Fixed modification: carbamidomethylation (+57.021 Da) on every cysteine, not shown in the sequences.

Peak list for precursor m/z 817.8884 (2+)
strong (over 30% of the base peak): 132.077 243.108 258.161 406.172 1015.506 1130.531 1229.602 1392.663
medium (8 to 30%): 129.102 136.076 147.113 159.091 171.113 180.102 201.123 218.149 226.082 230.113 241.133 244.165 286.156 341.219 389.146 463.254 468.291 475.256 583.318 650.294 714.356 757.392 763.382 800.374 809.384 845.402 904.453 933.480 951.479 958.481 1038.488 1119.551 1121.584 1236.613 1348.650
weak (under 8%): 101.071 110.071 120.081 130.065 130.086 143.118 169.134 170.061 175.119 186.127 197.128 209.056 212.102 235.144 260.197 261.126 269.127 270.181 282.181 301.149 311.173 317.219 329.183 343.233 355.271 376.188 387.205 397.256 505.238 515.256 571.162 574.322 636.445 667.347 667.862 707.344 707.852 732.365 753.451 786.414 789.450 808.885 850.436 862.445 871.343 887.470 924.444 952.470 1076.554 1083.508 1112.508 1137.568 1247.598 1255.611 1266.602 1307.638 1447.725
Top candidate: NQYVDGLMMDAHLK 99%
Molecular formula: C70H111N19O22S2; Monoisotopic mass: 1633.7592 Da; Backbone bonds with an ion: 12 of 13; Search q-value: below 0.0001; Precursor neutral mass: 1633.762 Da; Order taken from the database: N1-Q2
Explained peaks: y1+ 147.11, y2+ 260.20, y3+ 397.26, y4+ 468.29, y5+ 583.32, y6+ 714.36, y7+ 845.40, y8+ 958.48, y9+ 1015.51, y10+ 1130.53, y11+ 1229.60, y12+ 1392.66, b2+ 243.11, b3+ 406.17, b4+ 505.24, y1-H2O+ 129.10, y1-NH3+ 130.09, y10-H2O+ 1112.51, b2-NH3+ 226.08, b3-NH3+ 389.15, parent-H2O++ 808.89, internal GL-CO 143.12, internal GL 171.11, imm. Q 101.07, imm. H 110.07, imm. Y 136.08, parent-H2O++ 13C 809.38

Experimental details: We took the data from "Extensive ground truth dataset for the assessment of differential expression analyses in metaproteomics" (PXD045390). Enzyme: trypsin. Instrument: Orbitrap Exploris 480 (fragmentation by HCD).